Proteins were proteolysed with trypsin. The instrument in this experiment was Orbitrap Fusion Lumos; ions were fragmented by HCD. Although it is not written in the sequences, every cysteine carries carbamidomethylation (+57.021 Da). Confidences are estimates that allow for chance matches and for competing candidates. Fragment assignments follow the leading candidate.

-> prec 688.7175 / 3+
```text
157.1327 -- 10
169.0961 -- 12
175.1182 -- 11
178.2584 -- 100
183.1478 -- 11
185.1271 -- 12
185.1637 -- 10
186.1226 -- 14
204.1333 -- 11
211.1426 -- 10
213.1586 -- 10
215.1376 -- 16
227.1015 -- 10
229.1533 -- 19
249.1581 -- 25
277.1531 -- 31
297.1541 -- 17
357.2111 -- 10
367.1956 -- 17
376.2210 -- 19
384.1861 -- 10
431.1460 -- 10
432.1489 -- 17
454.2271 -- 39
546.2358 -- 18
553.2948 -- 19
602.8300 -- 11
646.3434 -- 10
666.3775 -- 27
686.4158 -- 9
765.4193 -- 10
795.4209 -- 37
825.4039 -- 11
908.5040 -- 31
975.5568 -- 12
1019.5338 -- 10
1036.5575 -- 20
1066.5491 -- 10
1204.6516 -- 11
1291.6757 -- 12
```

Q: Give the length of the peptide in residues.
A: Residues: 19.

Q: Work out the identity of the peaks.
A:
- 454.2271: y4
- 795.4209: y7
- 908.5040: y8
- 277.1531: b2
- 666.3775: y6
- 249.1581: a2
- 1036.5575: y9
- 376.2210: b3
- 553.2948: y5
- 367.1956: y3
- 297.1541: PAQ internal
- 186.1226: y2-H2O
- 169.0961: PA internal
- 1291.6757: y12
- 1204.6516: y11
- 204.1333: y2
- 602.8300: y11²⁺
- 185.1637: LV-CO internal
- 1019.5338: y9-NH3
- 213.1586: LV internal
- 646.3434: y12²⁺
- 384.1861: SPAQ internal

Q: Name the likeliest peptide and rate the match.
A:
  YLVLQGVSPAQLELVSYGK - confident

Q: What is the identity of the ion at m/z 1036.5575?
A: m/z 1036.5575 is due to y9, that is, the last 9 residues (QLELVSYGK), charge 1+.

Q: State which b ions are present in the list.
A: b2 and b3.

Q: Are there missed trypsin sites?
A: No missed cleavages.

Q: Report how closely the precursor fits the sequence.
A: The error is +0.2 ppm relative to the theoretical m/z of 688.7174.